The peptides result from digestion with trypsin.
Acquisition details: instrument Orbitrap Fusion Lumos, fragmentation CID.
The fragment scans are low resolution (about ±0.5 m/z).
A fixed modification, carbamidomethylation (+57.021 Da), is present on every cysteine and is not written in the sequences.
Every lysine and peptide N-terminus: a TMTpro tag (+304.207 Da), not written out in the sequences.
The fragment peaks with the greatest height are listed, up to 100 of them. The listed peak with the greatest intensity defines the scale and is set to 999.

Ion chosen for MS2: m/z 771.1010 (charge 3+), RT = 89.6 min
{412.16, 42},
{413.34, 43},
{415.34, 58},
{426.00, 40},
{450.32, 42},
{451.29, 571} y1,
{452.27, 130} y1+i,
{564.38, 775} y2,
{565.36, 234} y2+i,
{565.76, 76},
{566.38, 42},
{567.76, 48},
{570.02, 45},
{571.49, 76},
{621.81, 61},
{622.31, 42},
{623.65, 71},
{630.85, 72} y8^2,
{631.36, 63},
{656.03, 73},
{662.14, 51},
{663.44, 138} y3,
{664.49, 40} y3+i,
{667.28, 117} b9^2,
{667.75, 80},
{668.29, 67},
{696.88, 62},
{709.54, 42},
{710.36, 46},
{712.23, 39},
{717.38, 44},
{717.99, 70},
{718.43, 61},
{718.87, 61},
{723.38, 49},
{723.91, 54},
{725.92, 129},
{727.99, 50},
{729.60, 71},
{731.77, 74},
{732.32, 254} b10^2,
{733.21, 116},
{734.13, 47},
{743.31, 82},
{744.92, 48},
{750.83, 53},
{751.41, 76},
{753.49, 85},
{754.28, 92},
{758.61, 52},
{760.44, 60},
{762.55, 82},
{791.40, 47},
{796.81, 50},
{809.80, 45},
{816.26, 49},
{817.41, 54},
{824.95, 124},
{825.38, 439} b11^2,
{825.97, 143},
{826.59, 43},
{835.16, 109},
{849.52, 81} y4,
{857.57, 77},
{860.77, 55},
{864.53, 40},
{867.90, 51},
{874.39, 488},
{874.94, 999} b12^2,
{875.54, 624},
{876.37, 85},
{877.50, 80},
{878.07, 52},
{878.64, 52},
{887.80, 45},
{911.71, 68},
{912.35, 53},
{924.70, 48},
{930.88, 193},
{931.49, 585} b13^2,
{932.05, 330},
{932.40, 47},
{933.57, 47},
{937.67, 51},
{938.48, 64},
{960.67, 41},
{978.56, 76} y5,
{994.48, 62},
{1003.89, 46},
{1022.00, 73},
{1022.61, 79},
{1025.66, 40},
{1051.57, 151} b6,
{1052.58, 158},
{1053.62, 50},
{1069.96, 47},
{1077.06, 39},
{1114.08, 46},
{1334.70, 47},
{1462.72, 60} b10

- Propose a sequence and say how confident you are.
  DLYQLNPNAEWVIK (high)

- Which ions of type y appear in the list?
  y1, y2, y3, y4, y5 and y8.